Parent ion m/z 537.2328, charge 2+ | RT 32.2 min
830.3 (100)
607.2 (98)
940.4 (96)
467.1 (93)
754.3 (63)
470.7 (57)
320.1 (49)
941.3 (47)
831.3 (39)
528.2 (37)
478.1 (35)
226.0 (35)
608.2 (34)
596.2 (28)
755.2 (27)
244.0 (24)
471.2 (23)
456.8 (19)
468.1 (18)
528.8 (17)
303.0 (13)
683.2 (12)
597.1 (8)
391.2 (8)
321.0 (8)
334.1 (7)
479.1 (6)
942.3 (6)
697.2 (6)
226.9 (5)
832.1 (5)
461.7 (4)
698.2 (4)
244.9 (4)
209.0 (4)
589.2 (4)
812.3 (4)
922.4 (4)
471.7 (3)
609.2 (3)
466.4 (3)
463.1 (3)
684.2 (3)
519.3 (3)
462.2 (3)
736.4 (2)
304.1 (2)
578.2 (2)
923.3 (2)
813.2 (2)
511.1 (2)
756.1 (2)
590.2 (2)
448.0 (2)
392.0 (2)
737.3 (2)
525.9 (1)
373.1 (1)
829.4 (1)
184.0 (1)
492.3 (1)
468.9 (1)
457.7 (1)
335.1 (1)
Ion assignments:
y2+ +WD: 320.1
y3+ +F: 467.1
y4+ +E: 596.2
y5+ +S: 683.2
y6+ +F: 830.3
b2+ +DK: 244.0
b3+ +F: 391.2
b4+ +S: 478.1
b5+ +E: 607.2
b6+ +F: 754.3
b7+ +W: 940.4
y2-NH3+: 303.0
y4-H2O+: 578.2
y6-H2O+: 812.3
b2-H2O+: 226.0
b3-H2O+: 373.1
b5-H2O+: 589.2
b6-H2O+: 736.4
b7-H2O+: 922.4
b7++ or y7-H2O++: 470.7
parent-H2O++: 528.2
b3+ isotope: 392.0
y3+ isotope: 468.1
b4+ isotope: 479.1
y4+ isotope: 597.1
b5+ isotope: 608.2
y5+ isotope: 684.2
b6+ isotope: 755.2
y6-H2O+ isotope: 813.2
y6+ isotope: 831.3
b7+ isotope: 941.3
Candidate peptides:
#1 DKFSEFWD [0.99]
Elemental formula: C51H64N10O16
Cleavages seen: 6 of 7
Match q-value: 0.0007
From protein: Apolipoprotein C-III (APOC3, P02656)
Organism: Homo sapiens
Neutral mass: 1072.451 Da
Stretches of unproven order: D1-K2

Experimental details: This one is from Homo sapiens. The sample was digested using trypsin. Mass spectrometer used: LTQ Orbitrap Velos. Low-resolution MS/MS; allow 0.5 m/z on fragment masses.